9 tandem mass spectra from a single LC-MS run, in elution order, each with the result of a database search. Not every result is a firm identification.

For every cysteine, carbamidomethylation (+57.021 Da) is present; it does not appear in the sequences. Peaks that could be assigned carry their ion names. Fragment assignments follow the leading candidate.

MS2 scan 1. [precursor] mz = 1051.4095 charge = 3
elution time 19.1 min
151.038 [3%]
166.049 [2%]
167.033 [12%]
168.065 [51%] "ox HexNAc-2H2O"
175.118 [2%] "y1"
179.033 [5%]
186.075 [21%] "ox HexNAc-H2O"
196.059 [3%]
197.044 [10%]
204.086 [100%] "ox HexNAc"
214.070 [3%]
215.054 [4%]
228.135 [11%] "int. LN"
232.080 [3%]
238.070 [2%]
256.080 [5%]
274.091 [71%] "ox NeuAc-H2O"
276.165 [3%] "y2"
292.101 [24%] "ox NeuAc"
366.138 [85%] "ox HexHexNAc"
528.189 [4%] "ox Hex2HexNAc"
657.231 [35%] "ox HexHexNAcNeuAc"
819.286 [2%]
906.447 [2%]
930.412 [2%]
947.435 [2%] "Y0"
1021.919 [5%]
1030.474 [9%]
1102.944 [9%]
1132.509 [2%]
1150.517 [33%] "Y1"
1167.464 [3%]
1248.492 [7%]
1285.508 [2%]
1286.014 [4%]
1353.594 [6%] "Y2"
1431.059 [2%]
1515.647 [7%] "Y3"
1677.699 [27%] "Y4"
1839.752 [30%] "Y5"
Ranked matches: {"EDALN[Glycan:HexNAc4Hex5NeuAc2]ETR": "90%"}
Precursor neutral mass: 3151.207 Da; Residues whose order the peaks leave open: E1-E6

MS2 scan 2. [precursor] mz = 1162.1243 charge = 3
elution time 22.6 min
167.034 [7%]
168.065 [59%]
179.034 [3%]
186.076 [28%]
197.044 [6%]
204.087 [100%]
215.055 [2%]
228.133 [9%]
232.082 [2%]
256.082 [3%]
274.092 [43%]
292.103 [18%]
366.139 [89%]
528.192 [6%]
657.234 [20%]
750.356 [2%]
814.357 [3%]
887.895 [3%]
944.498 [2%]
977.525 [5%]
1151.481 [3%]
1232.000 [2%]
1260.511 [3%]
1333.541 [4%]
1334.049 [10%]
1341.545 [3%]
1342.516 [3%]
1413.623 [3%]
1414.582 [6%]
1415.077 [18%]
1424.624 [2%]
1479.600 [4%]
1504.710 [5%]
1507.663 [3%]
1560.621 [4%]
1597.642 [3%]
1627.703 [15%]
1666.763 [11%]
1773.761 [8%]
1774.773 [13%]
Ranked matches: no reliable match
Precursor neutral mass: 3483.351 Da

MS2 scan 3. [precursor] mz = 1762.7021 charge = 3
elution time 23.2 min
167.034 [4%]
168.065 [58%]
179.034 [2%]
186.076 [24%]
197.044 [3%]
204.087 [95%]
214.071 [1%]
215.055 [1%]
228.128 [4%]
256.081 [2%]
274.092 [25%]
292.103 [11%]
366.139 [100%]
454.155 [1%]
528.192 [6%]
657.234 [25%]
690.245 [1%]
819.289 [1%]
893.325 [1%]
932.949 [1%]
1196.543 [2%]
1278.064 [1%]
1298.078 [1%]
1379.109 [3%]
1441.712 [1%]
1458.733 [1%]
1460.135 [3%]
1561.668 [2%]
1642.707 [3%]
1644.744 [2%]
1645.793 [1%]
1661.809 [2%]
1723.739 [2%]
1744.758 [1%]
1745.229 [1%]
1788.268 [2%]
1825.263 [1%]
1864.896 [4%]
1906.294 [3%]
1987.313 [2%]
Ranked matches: none found
Precursor neutral mass: 5285.084 Da

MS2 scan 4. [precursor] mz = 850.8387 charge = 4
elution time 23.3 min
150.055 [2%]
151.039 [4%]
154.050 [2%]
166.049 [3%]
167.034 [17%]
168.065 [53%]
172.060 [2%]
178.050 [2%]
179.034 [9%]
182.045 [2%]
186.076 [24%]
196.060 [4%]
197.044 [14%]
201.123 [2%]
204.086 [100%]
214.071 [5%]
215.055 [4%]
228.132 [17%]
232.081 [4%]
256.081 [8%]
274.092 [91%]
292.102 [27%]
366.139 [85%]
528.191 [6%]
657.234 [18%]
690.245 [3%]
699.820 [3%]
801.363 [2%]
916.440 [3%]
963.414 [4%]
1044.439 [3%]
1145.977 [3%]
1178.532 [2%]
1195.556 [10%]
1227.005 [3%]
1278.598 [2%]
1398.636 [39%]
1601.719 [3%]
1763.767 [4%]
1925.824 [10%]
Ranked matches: unknown
Precursor neutral mass: 3399.326 Da

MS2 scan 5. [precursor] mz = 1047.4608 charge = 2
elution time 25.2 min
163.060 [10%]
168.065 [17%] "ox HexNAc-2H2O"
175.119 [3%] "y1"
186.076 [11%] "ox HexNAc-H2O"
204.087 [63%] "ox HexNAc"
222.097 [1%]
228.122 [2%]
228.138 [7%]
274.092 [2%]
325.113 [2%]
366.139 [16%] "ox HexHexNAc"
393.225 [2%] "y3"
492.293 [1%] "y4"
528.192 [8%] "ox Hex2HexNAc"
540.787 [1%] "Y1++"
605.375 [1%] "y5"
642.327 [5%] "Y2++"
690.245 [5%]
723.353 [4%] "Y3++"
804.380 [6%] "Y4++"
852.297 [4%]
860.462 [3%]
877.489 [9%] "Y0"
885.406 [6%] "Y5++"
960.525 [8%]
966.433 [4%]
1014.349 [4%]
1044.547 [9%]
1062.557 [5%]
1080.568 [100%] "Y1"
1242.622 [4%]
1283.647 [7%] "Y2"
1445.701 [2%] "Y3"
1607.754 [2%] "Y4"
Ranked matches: {"N[Glycan:HexNAc2Hex5]GTLVAFR": "90%"}
Precursor neutral mass: 2092.907 Da; Residues whose order the peaks leave open: N1-T3, A6-F7

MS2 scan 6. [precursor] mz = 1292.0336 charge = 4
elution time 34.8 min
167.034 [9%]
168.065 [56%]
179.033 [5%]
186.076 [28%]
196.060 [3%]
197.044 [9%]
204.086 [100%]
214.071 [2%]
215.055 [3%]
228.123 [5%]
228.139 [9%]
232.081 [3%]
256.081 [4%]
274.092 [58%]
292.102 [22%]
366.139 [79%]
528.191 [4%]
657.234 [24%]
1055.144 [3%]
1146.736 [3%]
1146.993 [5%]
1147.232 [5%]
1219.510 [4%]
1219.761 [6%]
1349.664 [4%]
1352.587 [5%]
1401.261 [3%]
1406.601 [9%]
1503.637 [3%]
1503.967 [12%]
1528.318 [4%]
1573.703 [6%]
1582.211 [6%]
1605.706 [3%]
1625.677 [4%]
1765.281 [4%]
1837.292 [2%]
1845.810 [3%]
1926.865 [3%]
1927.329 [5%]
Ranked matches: none found
Precursor neutral mass: 5164.105 Da

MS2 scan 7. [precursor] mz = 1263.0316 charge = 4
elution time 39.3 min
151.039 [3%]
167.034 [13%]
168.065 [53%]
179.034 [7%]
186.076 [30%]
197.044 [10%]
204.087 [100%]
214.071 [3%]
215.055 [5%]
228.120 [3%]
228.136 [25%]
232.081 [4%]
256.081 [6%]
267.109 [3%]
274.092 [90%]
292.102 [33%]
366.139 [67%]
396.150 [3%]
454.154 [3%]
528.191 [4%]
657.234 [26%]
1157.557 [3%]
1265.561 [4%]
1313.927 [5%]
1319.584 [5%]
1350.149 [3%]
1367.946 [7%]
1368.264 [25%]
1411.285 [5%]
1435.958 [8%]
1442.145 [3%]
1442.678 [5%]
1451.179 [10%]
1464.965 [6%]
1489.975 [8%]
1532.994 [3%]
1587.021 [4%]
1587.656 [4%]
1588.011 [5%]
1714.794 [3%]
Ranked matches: no peptide assigned
Precursor neutral mass: 5048.097 Da

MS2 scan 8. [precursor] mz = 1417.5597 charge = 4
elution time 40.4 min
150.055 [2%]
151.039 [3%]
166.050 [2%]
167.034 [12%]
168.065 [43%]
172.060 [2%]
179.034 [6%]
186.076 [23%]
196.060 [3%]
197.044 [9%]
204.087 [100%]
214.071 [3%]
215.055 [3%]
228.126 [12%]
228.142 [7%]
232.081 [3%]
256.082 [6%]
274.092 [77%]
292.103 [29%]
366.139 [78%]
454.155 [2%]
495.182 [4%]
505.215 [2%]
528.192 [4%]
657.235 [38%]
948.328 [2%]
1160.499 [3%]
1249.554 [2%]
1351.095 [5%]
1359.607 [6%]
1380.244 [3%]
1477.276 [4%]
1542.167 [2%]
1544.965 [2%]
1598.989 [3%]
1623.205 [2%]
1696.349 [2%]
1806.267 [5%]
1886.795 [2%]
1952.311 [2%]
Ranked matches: no reliable match
Precursor neutral mass: 5666.210 Da

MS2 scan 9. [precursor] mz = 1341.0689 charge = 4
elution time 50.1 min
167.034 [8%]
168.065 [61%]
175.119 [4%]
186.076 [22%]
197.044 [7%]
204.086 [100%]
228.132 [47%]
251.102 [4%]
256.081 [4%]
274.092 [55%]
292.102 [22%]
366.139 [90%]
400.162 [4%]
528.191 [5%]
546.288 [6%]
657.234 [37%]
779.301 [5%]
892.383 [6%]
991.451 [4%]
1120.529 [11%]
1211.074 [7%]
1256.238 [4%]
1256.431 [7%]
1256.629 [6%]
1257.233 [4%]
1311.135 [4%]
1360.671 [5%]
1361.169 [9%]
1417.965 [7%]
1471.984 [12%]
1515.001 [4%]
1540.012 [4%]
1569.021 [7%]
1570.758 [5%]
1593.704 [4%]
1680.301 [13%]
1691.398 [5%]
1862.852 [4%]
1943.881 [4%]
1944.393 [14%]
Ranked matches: no confident match
Precursor neutral mass: 5360.246 Da

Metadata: Conditions of this sample: material: serum. Proteins were digested with trypsin. The fragmentation method was HCD.